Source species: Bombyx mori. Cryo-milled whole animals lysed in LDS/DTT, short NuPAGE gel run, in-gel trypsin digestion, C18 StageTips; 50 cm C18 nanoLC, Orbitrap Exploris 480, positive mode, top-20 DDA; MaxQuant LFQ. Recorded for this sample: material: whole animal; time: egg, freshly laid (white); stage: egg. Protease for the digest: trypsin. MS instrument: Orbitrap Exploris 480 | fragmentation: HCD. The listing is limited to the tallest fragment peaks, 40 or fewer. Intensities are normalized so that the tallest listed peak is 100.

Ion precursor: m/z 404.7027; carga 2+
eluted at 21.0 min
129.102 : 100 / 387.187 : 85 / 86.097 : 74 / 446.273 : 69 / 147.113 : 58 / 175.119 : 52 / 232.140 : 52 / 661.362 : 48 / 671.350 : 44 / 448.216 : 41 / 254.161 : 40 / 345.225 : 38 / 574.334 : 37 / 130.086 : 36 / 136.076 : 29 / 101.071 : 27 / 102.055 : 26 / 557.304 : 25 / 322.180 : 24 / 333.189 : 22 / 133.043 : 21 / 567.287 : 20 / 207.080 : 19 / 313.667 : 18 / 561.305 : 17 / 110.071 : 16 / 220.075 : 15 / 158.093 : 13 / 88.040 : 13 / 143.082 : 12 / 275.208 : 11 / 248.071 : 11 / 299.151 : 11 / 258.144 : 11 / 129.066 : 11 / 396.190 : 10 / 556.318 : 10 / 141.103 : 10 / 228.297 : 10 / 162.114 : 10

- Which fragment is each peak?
  175.119 = y1+ +R | 232.140 = y2+ +G | 345.225 = y3+ +L | 446.273 = y4+ +T | 574.334 = y5+ +Q | 661.362 = y6+ +S | 158.093 = y1-NH3+ | 556.318 = y5-H2O+ | 557.304 = y5-NH3+ | 322.180 = y6-H2O++ | 207.080 = a2+ | 396.190 = parent-NH3++ | 86.097 = immonium L/I | 101.071 = immonium Q

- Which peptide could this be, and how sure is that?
  - M(ox)SQTLGR (prob. 99%)

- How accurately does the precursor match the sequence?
  The calculated value is m/z 404.7027, and the resulting error is -0.1 ppm.